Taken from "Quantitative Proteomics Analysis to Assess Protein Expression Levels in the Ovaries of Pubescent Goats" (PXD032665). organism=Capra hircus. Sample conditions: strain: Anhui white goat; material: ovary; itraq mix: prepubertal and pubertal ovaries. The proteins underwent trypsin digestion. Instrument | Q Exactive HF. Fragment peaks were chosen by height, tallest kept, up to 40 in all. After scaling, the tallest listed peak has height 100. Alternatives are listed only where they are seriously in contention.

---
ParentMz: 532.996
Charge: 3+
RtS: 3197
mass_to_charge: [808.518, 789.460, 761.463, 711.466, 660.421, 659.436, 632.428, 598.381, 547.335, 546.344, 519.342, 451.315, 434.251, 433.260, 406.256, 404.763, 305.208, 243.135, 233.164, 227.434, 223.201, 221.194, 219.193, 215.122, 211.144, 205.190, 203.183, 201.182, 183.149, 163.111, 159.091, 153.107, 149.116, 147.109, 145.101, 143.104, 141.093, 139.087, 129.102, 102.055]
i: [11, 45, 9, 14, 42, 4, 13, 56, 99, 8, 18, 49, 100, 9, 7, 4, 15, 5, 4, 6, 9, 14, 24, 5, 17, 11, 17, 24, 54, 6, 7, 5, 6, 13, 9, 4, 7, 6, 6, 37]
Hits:
1. [iTRAQ8plex]-ELLEPLFK[iTRAQ8plex]: near certain
Modifications: an iTRAQ 8-plex tag on the N-terminus and an iTRAQ 8-plex tag on K8
Chemical formula: C62[13C]14H125N15[15N]2O19
Calculated monoisotopic mass: 1595.9748 Da
Cleavages seen: 7 of 7
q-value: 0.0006
Neutral mass: 1595.966 Da
Stretches of unproven order: none
Peaks accounted for: 102.055 immonium E, 183.149 internal PL-CO, 211.144 internal PL, 305.208 tag ion, 404.763 y4(2+), 406.256 a1, 434.251 b1, 451.315 y1, 519.342 a2, 547.335 b2, 598.381 y2, 632.428 a3, 660.421 b3, 711.466 y3, 761.463 a4, 789.460 b4, 808.518 y4